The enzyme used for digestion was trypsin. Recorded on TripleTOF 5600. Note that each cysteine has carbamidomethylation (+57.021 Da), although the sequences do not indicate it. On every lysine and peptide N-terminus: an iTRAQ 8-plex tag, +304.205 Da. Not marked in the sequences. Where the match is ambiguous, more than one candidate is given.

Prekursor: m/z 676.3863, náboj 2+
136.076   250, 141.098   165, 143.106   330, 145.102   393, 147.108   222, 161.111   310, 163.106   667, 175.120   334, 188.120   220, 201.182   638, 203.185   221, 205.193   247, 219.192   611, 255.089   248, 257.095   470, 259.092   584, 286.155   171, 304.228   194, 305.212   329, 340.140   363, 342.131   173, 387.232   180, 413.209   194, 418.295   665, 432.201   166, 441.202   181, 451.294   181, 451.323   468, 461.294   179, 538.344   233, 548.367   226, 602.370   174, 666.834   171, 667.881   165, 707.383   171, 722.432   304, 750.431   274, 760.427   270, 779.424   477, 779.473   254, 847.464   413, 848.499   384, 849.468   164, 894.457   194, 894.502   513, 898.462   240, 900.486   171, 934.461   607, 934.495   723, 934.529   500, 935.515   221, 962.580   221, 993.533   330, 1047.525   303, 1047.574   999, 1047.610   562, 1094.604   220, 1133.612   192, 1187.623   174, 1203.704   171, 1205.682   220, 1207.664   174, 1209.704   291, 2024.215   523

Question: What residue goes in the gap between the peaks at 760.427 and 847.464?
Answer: The separation is 87.037, consistent with serine (S) at residue mass 87.032.

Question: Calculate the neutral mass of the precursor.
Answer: 1350.758 Da; that is (m/z − 1.00728) times 2.

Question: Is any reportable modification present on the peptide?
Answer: No, there is none to report.

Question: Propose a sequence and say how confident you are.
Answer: ISSSAVLSQR
Confidence: 0.99

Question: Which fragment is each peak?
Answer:
* 175.120 = y1
* 286.155 = y2-NH3
* 305.212 = whole tag
* 418.295 = b1
* 602.370 = y5
* 667.881 = precursor-NH3++
* 722.432 = a5
* 750.431 = b5
* 760.427 = y7
* 847.464 = y8
* 934.495 = y9
* 962.580 = b7